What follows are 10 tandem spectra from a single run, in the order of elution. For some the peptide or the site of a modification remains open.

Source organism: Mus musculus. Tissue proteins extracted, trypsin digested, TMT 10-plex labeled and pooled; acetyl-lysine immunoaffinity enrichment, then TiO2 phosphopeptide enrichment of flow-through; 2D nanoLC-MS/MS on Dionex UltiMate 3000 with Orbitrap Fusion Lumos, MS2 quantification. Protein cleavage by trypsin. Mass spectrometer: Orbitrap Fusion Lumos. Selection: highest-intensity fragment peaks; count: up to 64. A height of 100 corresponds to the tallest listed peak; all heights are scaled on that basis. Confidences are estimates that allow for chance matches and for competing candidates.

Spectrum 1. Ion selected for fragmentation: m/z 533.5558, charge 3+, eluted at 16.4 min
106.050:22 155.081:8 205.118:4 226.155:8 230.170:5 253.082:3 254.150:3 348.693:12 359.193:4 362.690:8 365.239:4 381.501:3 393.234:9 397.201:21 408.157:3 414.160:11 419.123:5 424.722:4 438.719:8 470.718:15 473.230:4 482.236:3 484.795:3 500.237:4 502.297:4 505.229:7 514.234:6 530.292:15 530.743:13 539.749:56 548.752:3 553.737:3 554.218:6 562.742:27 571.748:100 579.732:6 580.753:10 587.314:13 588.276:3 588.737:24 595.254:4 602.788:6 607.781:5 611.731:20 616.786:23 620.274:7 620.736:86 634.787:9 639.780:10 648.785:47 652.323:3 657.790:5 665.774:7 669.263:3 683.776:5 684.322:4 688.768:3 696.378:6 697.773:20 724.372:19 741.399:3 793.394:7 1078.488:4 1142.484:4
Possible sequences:
1. (+229.16)-YHGHS(+79.97)M(+15.99)SDPGVS: 0.98
PTMs: a TMT 6/10/11-plex tag on the N-terminus, phosphorylation on S5 and oxidation on M6; Precursor mass error: +1.3 ppm; Source protein: Pyruvate dehydrogenase E1 component subunit alpha, somatic form, mitochondrial (Pdha1, P35486)
Annotation: y_1 106.05; int. PG 155.08; y_2 205.12; cleaved tag 230.17; int. PGV 254.15; y_4 359.19; b_4^2+ 362.69; a_1 365.24; b_1 393.23; b_5-H3PO4^2+ 397.20; b_6-H3PO4^2+ 470.72; a_2 502.30; b_7-H3PO4^2+ 514.23; b_2 530.29; b_7-H2O^2+ 554.22; b_8-H3PO4^2+ 571.75; b_3 587.31; b_8-H2O^2+ 611.73; b_9-H3PO4^2+ 620.27; b_8^2+ 620.74; b_10-H3PO4^2+ 648.79; b_9^2+ 669.26; b_10-H2O^2+ 688.77; a_4 696.38; b_10^2+ 697.77; b_4 724.37; b_5-H3PO4 793.39; b_8-H3PO4 1142.48

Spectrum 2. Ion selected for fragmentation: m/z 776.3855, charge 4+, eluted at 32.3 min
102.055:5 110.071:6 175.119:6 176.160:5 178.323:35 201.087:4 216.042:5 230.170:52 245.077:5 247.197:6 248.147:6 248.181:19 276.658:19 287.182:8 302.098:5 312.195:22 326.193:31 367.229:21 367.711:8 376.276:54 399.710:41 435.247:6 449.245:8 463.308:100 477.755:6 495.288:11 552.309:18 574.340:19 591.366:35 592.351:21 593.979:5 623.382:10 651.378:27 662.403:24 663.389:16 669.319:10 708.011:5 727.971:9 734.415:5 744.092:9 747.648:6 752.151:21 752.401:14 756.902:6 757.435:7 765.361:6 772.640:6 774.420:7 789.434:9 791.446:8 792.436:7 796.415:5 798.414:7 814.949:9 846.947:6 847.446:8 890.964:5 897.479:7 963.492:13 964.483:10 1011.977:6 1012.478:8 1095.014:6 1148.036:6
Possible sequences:
1. (+229.16)-HQGVMVGMGQK(+229.16)DC(+45.99)YVGDEAQSK(+229.16) isolated at M+2: 0.60
2. (+229.16)-HQGVMVGMGQ(+0.98)K(+229.16)DC(+45.99)YVGDEAQSK(+229.16) isolated at M+1: 0.15
3. (+229.16)-HQGVMVGMGQK(+229.16)DC(+45.99)YVGDEAQ(+0.98)SK(+229.16) isolated at M+1: 0.10
Source protein: Beta-actin-like protein 2 (Actbl2, Q8BFZ3)
Annotation under the best match: immonium E 102.06; immonium H 110.07; int. EA 201.09; cleaved tag 230.17; int. DE 245.08; b_2^2+ 248.15; b_3^2+ 276.66; y_3-H2O^2+ 287.18; int. GDE 302.10; b_4^2+ 326.19; b_1 367.23; y_1 376.28; y_2 463.31; b_2 495.29; b_3 552.31; y_3-NH3 574.34; y_3 591.37; a_4 623.38; b_4 651.38; y_4 662.40; y_5-NH3 774.42; y_5 791.45; y_7 963.49

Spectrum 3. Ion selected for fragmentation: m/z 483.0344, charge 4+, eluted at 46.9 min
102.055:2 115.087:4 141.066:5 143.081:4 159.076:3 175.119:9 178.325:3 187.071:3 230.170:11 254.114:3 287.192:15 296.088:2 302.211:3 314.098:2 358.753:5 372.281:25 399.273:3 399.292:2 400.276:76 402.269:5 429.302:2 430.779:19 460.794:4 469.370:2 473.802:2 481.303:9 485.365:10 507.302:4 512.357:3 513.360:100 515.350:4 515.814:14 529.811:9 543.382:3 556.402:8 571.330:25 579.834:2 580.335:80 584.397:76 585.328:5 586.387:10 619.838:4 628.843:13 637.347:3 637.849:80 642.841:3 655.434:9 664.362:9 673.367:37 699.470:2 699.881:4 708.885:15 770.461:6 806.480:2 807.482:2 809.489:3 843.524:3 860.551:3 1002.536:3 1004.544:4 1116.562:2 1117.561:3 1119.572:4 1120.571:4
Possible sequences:
1. (+229.16)-GILAADES(-18.01)TGSIAK(+229.16)R: 0.85
PTMs: a TMT 6/10/11-plex tag on the N-terminus, dehydration on S8 and a TMT 6/10/11-plex tag on K14; Precursor mass error: -0.6 ppm
Annotation: immonium E 102.06; int. AA-CO 115.09; int. TG-H2O 141.07; int. AA 143.08; int. TG 159.08; y_1 175.12; int. AD 187.07; cleaved tag 230.17; b_1 287.19; int. DES(-18.01)-H2O 296.09; y_3^2+ 302.21; int. DES(-18.01) 314.10; y_4^2+ 358.75; a_2 372.28; b_2 400.28; y_5^2+ 402.27; int. AK(+229.16) 429.30; y_6^2+ 430.78; y_7^2+ 481.30; a_3 485.37; y_8-NH3^2+ 507.30; b_3 513.36; y_2-NH3 515.35; y_8^2+ 515.81; a_4 556.40; y_9-H2O^2+ 571.33; y_9^2+ 580.34; b_4 584.40; y_3-NH3 586.39; y_10-H2O^2+ 628.84; y_10^2+ 637.85; b_5 655.43; y_11-H2O^2+ 664.36; y_11^2+ 673.37; y_4-NH3 699.47; y_12-H2O^2+ 699.88; y_12^2+ 708.89; b_6 770.46; y_6-NH3 843.52; y_6 860.55

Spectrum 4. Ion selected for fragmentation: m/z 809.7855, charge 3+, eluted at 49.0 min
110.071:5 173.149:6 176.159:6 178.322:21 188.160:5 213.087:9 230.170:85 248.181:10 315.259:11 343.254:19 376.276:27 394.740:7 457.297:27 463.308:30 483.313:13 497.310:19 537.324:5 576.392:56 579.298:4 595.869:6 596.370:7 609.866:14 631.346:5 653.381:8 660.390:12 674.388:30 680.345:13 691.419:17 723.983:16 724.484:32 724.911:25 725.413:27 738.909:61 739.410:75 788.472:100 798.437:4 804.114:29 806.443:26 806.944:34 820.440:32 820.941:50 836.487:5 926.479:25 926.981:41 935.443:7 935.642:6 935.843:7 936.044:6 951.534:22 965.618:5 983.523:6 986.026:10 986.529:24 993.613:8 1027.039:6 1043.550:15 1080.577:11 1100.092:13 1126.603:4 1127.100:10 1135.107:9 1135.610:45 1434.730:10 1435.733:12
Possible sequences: unassigned

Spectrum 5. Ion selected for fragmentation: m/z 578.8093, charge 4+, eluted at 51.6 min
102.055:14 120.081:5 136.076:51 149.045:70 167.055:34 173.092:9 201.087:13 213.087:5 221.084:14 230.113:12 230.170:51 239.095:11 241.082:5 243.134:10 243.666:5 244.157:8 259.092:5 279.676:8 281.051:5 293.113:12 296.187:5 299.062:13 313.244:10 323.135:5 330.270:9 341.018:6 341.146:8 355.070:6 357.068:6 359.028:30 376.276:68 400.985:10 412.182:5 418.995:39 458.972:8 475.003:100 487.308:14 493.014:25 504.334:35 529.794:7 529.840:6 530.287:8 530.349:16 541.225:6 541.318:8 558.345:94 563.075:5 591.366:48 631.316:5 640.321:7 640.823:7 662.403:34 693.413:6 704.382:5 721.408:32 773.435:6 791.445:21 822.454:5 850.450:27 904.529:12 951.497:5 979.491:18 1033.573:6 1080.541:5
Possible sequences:
1. (+229.16)-QK(+72.02)YEETQAELEASQK(+229.16): 0.75
Annotation: immonium E 102.06; immonium Y 136.08; int. AE-CO 173.09; int. AE 201.09; int. TQ 230.11; cleaved tag 230.17; int. EE-H2O 241.08; int. EL 243.13; y_2-NH3^2+ 244.16; int. EE 259.09; b_2^2+ 279.68; int. YE 293.11; y_3^2+ 296.19; y_1 376.28; y_2-NH3 487.31; y_2 504.33; a_2 530.35; b_2-NH3 541.32; b_2 558.35; y_3 591.37; b_8-H2O^2+ 631.32; b_8^2+ 640.32; b_8^2+ 13C 640.82; y_4 662.40; a_3 693.41; b_3-NH3 704.38; b_3 721.41; y_5-H2O 773.44; y_5 791.45; a_4 822.45; b_4 850.45; y_6 904.53; a_5 951.50; b_5 979.49; y_7 1033.57; b_6 1080.54

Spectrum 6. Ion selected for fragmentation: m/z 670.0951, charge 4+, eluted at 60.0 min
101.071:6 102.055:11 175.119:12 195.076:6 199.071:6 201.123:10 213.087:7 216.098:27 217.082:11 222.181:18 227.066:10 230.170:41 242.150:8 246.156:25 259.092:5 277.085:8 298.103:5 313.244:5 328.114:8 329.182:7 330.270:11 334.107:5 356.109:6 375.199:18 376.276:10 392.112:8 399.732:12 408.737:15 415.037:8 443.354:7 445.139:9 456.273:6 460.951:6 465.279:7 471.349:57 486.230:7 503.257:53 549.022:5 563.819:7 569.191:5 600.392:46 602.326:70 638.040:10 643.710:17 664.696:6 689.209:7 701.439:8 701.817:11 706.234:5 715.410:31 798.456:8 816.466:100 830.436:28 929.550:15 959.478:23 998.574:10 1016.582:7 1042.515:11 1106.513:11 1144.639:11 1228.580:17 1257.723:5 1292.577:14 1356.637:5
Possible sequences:
1. K(+229.16)LETDISQIQGEM(+15.99)EDIVQEAR: 0.99
PTMs: a TMT 6/10/11-plex tag on K1 and oxidation on M13; Precursor mass error: +1.3 ppm
Annotation: immonium Q 101.07; immonium E 102.06; y_1 175.12; int. TD-H2O 199.07; int. IS 201.12; int. SQ 216.10; int. TD 217.08; cleaved tag 230.17; int. QI 242.15; y_2 246.16; int. EM(+15.99) 277.09; int. ISQ 329.18; a_1 330.27; int. GEM(+15.99) 334.11; y_3 375.20; int. M(+15.99)ED 392.11; b_5-H2O^2+ 399.73; b_5^2+ 408.74; a_2 443.35; b_6-H2O^2+ 456.27; b_6^2+ 465.28; b_2 471.35; y_4-NH3 486.23; y_4 503.26; b_8-H2O^2+ 563.82; b_3 600.39; y_5 602.33; b_4 701.44; y_12-H2O^2+ 701.82; y_6 715.41; b_5-H2O 798.46; b_5 816.47; y_7 830.44; b_6 929.55; y_8 959.48; b_7-H2O 998.57; b_7 1016.58; y_9-CH4SO 1042.52; y_9 1106.51; b_8 1144.64; y_11-CH4SO 1228.58; b_9 1257.72; y_11 1292.58; y_12-CH4SO 1356.64

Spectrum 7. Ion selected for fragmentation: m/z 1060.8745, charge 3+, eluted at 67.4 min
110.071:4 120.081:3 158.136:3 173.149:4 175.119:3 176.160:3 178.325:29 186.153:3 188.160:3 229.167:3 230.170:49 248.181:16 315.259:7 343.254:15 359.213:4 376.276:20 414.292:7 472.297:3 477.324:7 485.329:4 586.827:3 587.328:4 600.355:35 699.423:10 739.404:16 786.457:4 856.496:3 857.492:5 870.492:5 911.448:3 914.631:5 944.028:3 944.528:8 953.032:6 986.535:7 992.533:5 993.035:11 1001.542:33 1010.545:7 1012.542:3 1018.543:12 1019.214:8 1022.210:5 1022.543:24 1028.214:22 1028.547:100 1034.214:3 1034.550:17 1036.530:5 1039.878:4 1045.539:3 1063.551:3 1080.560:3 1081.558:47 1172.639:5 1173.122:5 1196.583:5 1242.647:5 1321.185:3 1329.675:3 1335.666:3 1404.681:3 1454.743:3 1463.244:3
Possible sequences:
1. (+229.16)-LAADVGK(+229.16)GS(+79.97)SQREFN(+0.98)GLGDC(+45.99)LTK(+229.16): 0.90
PTMs: a TMT 6/10/11-plex tag on the N-terminus, a TMT 6/10/11-plex tag on K7, phosphorylation on S9, deamidation on N15, methylthio (MMTS) blocking on C20 and a TMT 6/10/11-plex tag on K23; Precursor mass error: +1.6 ppm; Source protein: ADP/ATP translocase 1 (Slc25a4, P48962)
Annotation: immonium F 120.08; cleaved tag 230.17; a_1 315.26; b_1 343.25; y_1 376.28; b_2 414.29; y_2 477.32; b_3 485.33; b_4 600.36; b_5 699.42; y_4 739.40; b_13-H3PO4^2+ 870.49; y_6 911.45; b_14-H3PO4^2+ 944.03; b_15-H3PO4^2+ 1001.54; prec-H3PO4^3+ 1028.21; y_8-H2O 1063.55; y_8 1081.56; y_9 1196.58

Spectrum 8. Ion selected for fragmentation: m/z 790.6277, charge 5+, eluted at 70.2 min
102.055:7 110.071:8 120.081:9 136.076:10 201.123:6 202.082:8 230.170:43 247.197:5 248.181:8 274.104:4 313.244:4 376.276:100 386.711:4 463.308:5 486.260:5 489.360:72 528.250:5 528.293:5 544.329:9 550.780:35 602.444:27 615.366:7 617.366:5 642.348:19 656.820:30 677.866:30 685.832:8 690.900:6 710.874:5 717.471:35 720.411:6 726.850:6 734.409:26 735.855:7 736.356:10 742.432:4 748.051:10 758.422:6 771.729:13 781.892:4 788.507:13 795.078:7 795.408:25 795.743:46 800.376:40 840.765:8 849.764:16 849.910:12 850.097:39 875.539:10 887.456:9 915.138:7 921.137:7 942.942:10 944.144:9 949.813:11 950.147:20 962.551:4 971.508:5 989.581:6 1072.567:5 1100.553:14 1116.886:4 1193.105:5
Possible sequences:
1. (+229.16)-QREEQAEPDGTEVADK(+229.16)AAYLQGLNSADLLK(+229.16) isolated at M+2: 0.95
PTMs: a TMT 6/10/11-plex tag on the N-terminus, a TMT 6/10/11-plex tag on K16 and a TMT 6/10/11-plex tag on K30; Source protein: Myosin-2 (Myh2, G3UW82)
Annotation: immonium E 102.06; immonium Y 136.08; int. NS 202.08; cleaved tag 230.17; int. DGT 274.10; y_1 376.28; b_4^2+ 386.71; b_6^2+ 486.26; y_2 489.36; int. ADK(+229.16) 544.33; b_7^2+ 550.78; y_3 602.44; int. ADK(+229.16)A 615.37; b_9^2+ 656.82; y_4 717.47; b_11-H2O^2+ 726.85; b_11^2+ 735.86; b_11^2+ 13C 736.36; b_16^3+ 748.05; b_17^3+ 771.73; y_5 788.51; b_18^3+ 795.41; b_18^3+ 13C 795.74; b_12^2+ 800.38; b_19^3+ 849.76; b_13^2+ 849.91; b_19^3+ 13C 850.10; y_6 875.54; b_20^3+ 887.46; b_15^2+ 942.94; b_6 971.51; y_7 989.58; b_7 1100.55

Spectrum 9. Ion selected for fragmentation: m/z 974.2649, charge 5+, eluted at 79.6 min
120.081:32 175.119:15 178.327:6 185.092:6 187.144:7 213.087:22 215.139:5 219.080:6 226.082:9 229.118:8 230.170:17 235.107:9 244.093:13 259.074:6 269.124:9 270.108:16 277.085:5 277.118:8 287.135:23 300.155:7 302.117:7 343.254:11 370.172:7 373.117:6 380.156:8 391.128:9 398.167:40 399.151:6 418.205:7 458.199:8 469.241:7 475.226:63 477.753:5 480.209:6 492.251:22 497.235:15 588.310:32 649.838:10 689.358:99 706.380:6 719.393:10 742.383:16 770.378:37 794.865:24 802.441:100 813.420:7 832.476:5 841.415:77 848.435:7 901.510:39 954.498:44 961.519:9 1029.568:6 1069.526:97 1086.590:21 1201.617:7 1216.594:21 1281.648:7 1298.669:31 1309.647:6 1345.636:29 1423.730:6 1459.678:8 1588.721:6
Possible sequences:
1. (+229.16)-LC(+45.99)Y(+79.97)VALDFEQEM(+15.99)ATAASSSSLEK(+229.16)SYELPDGQVITIGNER isolated at M+2: 0.45
2. (+229.16)-LC(+45.99)YVALDFEQEM(+15.99)ATAASSSSLEK(+229.16)S(+79.97)YELPDGQVITIGNER isolated at M+2: 0.05
3. (+229.16)-LC(+45.99)YVALDFEQEM(+15.99)ATAAS(+79.97)SSSLEK(+229.16)SYELPDGQVITIGNER isolated at M+2: 0.05
4. (+229.16)-LC(+45.99)YVALDFEQEM(+15.99)ATAASS(+79.97)SSLEK(+229.16)SYELPDGQVITIGNER isolated at M+2: 0.05
Annotation under the best match: immonium F 120.08; y_1 175.12; int. PD-CO 185.09; int. IT-CO 187.14; int. PD 213.09; int. IT 215.14; int. M(+15.99)A 219.08; int. NE-H2O 226.08; int. LD 229.12; cleaved tag 230.17; int. NE 244.09; int. EM(+15.99)-H2O 259.07; int. PDG 270.11; int. EM(+15.99) 277.09; int. FE 277.12; y_2-NH3 287.14; int. ALD 300.16; b_1 343.25; int. PDGQ 398.17; y_3 418.21; y_4-NH3 458.20; y_4 475.23; b_2 492.25; int. PDGQV 497.24; y_5 588.31; y_12^2+ 649.84; y_6 689.36; y_13^2+ 706.38; y_7 802.44; y_8 901.51; y_9 1029.57; y_10 1086.59; y_11 1201.62; y_12-NH3 1281.65; y_12 1298.67

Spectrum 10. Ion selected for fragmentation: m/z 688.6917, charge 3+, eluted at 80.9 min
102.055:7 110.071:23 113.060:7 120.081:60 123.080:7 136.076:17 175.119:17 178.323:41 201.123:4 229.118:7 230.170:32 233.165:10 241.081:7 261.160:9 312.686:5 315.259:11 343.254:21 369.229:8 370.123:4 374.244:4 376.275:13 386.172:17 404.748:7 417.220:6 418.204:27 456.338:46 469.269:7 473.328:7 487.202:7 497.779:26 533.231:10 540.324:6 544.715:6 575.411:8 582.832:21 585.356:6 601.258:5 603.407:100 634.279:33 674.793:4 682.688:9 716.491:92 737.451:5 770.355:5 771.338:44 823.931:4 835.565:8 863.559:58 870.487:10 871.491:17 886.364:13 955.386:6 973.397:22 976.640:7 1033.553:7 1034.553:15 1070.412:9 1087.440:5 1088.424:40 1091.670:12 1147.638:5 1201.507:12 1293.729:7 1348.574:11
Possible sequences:
1. (+229.16)-ILFIFIDSDHTDNQ(+0.98)R: 0.90
2. (+229.16)-ILFIFIDSDHTDN(+0.98)QR: 0.05
PTMs: a TMT 6/10/11-plex tag on the N-terminus and deamidation on Q14; Precursor mass error: +0.3 ppm; Source protein: Protein disulfide-isomerase (P4hb, P09103)
Annotation under the best match: immonium H 110.07; immonium F 120.08; y_1 175.12; int. ID-CO 201.12; int. ID 229.12; cleaved tag 230.17; int. LF-CO 233.17; int. LF 261.16; a_1 315.26; b_1 343.25; int. LFI 374.24; y_6^2+ 386.17; y_3 418.20; b_2 456.34; y_8^2+ 487.20; y_4 533.23; y_9^2+ 544.72; a_3 575.41; y_10^2+ 601.26; b_3 603.41; y_5 634.28; y_11^2+ 674.79; prec-H2O^3+ 682.69; b_4 716.49; y_6 771.34; b_12^2+ 823.93; a_5 835.57; b_5 863.56; y_7 886.36; y_8-H2O 955.39; y_8 973.40; b_6 976.64; y_9-H2O 1070.41; y_9 1088.42; b_7 1091.67; y_10 1201.51; b_9 1293.73; y_11 1348.57